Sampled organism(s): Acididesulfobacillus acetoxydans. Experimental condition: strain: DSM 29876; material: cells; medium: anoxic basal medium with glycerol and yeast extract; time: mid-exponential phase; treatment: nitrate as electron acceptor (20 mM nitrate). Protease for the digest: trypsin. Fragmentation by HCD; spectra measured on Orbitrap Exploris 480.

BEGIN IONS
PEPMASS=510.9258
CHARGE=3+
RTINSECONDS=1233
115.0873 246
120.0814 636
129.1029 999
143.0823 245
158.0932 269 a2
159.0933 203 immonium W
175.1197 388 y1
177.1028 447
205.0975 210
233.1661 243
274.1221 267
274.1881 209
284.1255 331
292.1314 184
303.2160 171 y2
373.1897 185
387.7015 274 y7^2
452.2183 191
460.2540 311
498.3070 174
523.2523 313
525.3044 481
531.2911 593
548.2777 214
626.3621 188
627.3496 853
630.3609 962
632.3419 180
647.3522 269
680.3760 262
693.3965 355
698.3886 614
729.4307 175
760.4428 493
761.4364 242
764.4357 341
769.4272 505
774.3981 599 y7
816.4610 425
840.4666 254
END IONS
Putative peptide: NASNIAWPMAGDKR
Confidence: 60%
Also possible: nothing close
Neutral mass: 1529.756 Da
Likely co-fragmented peptide: GFSVVAGEVR, 2+, precursor 510.78. Ions: b2 205.0975 | y2 274.1881 | b3 292.1314 | y4 460.2540 | y5 531.2911 | y6 630.3609 | y7 729.4307 | y8 816.4610